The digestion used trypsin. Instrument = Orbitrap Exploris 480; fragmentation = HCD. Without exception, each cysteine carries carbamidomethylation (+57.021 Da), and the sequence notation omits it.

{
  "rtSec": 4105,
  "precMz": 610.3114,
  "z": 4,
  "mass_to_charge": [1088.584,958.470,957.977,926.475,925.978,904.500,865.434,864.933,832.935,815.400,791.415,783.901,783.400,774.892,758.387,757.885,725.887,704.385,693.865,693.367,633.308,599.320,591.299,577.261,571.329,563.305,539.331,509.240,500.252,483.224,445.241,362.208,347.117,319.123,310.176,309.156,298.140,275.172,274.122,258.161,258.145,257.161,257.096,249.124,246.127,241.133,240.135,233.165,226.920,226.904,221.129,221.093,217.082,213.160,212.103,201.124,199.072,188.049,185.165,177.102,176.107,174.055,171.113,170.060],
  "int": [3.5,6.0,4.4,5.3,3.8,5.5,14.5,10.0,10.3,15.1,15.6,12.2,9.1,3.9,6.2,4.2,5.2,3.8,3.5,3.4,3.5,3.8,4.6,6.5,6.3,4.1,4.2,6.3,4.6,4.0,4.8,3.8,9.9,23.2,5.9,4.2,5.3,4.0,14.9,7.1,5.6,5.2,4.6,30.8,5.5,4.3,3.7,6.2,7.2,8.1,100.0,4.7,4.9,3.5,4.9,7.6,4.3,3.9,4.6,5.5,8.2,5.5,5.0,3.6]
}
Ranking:
#1 YGIGADPPNAVTGHFTQIVW[Trp->Kynurenin]YK: tentative, 40%
Annotated peaks: b2 at 221.093, y2 at 310.176, y3-NH3 at 483.224, y3 at 500.252, b6 at 577.261, y4 at 599.320, y8 at 1088.584